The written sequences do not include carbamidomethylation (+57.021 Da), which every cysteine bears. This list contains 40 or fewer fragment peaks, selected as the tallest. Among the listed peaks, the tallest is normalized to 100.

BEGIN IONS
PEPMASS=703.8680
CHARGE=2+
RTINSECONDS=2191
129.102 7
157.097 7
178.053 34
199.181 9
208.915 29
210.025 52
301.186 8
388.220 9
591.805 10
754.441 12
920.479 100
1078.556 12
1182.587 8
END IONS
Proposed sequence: VGATGTPYEAALTR (prob. 60%)
Fragment annotation: a2 (129.102), b2 (157.097), y8 (920.479), y10 (1078.556)

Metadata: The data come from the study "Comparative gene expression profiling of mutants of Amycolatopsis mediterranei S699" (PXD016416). Sample: Amycolatopsis mediterranei S699. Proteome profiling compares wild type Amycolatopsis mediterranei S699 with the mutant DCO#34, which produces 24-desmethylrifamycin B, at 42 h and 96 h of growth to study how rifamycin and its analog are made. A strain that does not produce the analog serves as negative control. The peptides come from proteins digested with trypsin. Mass spectrometer: Q Exactive.